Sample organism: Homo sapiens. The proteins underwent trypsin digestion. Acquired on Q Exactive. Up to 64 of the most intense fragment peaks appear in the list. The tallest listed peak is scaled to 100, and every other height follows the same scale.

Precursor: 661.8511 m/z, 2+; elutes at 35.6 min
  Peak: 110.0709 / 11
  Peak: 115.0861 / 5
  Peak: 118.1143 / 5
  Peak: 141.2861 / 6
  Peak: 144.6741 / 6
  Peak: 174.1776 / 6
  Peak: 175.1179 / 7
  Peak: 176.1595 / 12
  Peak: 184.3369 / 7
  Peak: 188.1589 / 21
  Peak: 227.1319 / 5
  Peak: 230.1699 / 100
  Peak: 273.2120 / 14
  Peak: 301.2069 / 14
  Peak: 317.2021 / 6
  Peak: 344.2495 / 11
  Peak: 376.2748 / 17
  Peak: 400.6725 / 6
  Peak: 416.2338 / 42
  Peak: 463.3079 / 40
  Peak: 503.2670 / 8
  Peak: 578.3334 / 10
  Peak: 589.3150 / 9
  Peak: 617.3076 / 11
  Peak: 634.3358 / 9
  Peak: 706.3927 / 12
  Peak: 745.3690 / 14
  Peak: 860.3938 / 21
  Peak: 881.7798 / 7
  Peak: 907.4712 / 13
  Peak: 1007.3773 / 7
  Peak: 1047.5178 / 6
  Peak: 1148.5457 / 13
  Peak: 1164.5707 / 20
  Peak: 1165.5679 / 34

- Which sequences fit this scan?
  [+229.1629]-ADSNQDSK[+229.1629] (very high, 99%)

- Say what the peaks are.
  230.1699 [intact tag], 273.2120 [a1], 301.2069 [b1], 376.2748 [y1], 416.2338 [b2], 463.3079 [y2], 503.2670 [b3], 578.3334 [y3], 589.3150 [a4], 617.3076 [b4], 706.3927 [y4], 745.3690 [b5], 860.3938 [b6], 907.4712 [y6]

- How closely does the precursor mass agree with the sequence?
  Theoretical m/z 661.8513; mass error -0.2 ppm.

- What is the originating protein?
  1-phosphatidylinositol 4,5-bisphosphate phosphodiesterase delta-3 (PLCD3, Q8N3E9), residues 194 to 201.

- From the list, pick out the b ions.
  b1, b2, b3, b4, b5 and b6.

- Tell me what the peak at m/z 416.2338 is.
  The identity of the m/z 416.2338 peak is b2: the first 2 residues (AD), charge 1+.